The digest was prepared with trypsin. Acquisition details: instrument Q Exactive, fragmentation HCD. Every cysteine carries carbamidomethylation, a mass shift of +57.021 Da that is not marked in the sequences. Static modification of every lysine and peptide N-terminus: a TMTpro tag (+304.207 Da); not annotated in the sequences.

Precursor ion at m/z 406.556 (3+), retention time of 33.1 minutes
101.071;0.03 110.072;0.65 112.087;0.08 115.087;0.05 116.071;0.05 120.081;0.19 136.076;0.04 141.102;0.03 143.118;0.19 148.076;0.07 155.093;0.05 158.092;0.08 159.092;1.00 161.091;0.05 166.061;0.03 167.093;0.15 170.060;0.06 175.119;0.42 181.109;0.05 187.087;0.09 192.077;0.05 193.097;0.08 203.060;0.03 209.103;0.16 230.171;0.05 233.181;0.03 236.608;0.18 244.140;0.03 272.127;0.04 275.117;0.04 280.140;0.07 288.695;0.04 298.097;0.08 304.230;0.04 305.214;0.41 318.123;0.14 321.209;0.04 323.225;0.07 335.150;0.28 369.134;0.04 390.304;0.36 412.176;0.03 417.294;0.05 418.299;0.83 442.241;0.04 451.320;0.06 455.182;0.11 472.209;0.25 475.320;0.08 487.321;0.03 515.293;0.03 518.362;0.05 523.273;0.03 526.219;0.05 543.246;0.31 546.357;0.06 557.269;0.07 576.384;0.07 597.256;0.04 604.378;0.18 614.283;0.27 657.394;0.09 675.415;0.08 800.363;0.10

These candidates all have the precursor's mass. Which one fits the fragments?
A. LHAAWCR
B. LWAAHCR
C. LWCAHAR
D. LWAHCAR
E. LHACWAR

B.

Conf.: 0.99
Explained peaks:
- 110.072: immonium H
- 112.087: immonium R-NH3
- 158.092: y1-NH3
- 159.092: immonium W
- 175.119: y1
- 181.109: int(AH-CO)
- 209.103: int(AH)
- 236.608: y3++
- 272.127: y4++
- 280.140: int(AAH)
- 298.097: int(HC)
- 305.214: tag ion
- 318.123: y2-NH3
- 335.150: y2
- 369.134: int(AHC)
- 390.304: a1
- 418.299: b1
- 455.182: y3-NH3
- 472.209: y3
- 526.219: y4-NH3
- 543.246: y4
- 576.384: a2
- 597.256: y5-NH3
- 604.378: b2
- 614.283: y5
- 675.415: b3
- 800.363: y6